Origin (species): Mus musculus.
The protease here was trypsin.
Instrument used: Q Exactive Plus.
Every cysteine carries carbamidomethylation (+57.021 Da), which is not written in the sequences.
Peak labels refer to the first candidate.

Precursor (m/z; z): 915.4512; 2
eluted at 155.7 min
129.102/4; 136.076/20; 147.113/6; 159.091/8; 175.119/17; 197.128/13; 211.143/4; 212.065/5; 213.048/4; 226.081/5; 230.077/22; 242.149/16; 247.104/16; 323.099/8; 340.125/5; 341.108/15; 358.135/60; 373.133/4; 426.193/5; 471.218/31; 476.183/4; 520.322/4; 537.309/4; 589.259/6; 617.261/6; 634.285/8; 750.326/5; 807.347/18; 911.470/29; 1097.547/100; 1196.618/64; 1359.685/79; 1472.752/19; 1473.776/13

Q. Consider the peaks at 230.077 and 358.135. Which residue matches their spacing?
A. Between the peaks lies a gap of 128.058, matching glutamine (Q), for which the residue mass is 128.059.

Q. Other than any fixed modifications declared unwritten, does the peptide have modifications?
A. No modifications to list.

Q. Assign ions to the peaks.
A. y1+ 175.12, y4+ 520.32, y7+ 911.47, y8+ 1097.55, y9+ 1196.62, y10+ 1359.69, y11+ 1472.75, b2+ 230.08, b3+ 358.14, b4+ 471.22, b5+ 634.29, b2-H2O+ 212.07, b2-NH3+ 213.05, b3-H2O+ 340.13, b3-NH3+ 341.11, b5-NH3+ 617.26, QL internal 242.15, immonium Y 136.08, immonium W 159.09

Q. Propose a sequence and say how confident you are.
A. DNQLYVWNNYFVVR [0.99]

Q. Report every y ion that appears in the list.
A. y1, y4, y7, y8, y9, y10 and y11.

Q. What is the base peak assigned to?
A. m/z 1097.547 is assigned as y8+, that is, the last 8 residues (WNNYFVVR), charge 1+.

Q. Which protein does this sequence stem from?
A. Adhesion G protein-coupled receptor L1 (Adgrl1, Q80TR1), residues 373 to 386.

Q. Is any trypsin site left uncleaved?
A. It has none.